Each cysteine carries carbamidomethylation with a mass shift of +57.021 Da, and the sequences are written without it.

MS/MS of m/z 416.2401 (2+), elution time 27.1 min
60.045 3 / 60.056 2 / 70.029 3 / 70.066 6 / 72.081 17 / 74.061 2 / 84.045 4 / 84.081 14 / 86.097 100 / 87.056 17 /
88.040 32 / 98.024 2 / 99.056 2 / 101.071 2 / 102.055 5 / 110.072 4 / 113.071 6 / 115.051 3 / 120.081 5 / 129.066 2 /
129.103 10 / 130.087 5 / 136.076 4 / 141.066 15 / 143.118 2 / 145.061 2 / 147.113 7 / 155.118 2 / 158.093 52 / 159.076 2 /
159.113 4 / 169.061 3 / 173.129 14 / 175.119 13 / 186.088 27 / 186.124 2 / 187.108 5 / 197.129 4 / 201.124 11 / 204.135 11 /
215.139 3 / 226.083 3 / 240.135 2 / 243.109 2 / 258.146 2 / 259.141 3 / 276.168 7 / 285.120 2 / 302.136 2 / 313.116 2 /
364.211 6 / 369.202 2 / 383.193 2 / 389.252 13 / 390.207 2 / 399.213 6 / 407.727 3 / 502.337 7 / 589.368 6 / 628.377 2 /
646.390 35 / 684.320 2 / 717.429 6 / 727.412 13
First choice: NAGSLLTR (secure)
Formula: C34H62N12O12; Theoretical neutral mass: 830.4610 Da; Matched intensity: 62%; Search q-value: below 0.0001; Organism: Mus musculus; Measured neutral mass: 830.466 Da; Residues the ladder does not order: none
Interpreted peaks:
| m/z | ion |
|---|---|
| 86.097 | immonium L/I |
| 158.093 | a2 |
| 646.390 | y6 |
| 186.088 | b2 |
| 87.056 | a1 |
| 173.129 | internal SL-CO |
| 389.252 | y3 |
| 175.119 | y1 |
| 201.124 | internal SL |
| 502.337 | y4 |
| 276.168 | y2 |
| 589.368 | y5 |
| 717.429 | y7 |
| 197.129 | internal LT-H2O |
| 215.139 | internal LT |
| 407.727 | prec-NH3^2 |
| 60.045 | immonium S |
| 226.083 | b3-NH3 |
| 169.061 | b2-NH3 |
| 259.141 | y2-NH3 |
| 101.071 | internal AG-CO |
| 129.066 | internal AG |
| 240.135 | internal GSL-H2O |
| 243.109 | b3 |
| 628.377 | y6-H2O |
| 258.146 | internal GSL |
| 74.061 | immonium T |
| 313.116 | b4-NH3 |
| 145.061 | internal GS |

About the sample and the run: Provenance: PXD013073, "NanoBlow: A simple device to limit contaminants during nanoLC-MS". Sample from Mus musculus. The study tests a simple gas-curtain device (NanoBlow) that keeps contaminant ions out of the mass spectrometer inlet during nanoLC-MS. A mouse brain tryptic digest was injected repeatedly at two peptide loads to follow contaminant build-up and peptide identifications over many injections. Recorded for this sample: material: brain tryptic digest; dose: 100 ng peptide injected. The digestion used trypsin. Fragmentation was carried out by HCD, with Q Exactive as the instrument.